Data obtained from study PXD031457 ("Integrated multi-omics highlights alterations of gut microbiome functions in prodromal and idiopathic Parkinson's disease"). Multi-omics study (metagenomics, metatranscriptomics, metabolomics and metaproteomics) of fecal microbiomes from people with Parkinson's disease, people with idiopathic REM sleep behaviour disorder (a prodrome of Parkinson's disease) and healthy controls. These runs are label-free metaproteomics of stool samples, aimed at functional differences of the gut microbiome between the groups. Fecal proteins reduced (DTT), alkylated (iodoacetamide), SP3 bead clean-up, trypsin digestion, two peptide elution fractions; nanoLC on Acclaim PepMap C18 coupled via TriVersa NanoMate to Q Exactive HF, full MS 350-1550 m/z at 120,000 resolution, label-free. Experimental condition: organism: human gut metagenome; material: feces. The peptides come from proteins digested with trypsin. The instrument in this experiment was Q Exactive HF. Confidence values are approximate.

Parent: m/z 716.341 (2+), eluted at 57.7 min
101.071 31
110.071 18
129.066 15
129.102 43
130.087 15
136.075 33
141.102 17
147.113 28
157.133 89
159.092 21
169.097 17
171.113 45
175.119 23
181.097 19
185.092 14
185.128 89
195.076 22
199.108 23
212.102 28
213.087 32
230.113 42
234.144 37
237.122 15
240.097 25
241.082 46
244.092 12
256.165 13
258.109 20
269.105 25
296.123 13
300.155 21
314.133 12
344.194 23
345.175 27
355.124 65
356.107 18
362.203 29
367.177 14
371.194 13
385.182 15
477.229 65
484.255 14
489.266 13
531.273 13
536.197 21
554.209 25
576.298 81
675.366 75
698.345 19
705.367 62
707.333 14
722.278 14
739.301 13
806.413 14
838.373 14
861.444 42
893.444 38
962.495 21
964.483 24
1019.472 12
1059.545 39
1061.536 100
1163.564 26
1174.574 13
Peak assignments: 147.113 y1 +K, 234.144 y2 +S, 362.203 y3 +Q, 477.229 y4 +D, 576.298 y5 +V, 675.366 y6 +V, 861.444 y7 +W, 962.495 y8 +T, 1059.545 y9 +P, 1174.574 y10 +D, 258.109 b2 +QE, 129.102 y1-18, 130.087 y1-17, 344.194 y3-18, 345.175 y3-17, 240.097 b2-18, 241.082 b2-17, 355.124 b3-18, 356.107 b3-17, 554.209 b5-17, 739.301 b6-18, 838.373 b7-18, 101.071 a1, 230.113 a2, 707.333 precursor-18^2, 171.113 internal PT-28, 181.097 internal PT-18, 185.092 internal DP-28, 199.108 internal PT, 213.087 internal DP, 244.092 internal DQ, 296.123 internal DPT-18, 314.133 internal DPT, 484.255 internal PTWV, 698.345 internal PTWVVD, 159.092 W immonium
What it could be: {"QEDPTWVVDQSK": 0.99}
Chemical formula: C62H94N16O23
Calculated mass: 1430.6678 Da
Bonds covered: 10 of 11
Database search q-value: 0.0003
Observed mass: 1430.667 Da
Stretches of unproven order: Q1-E2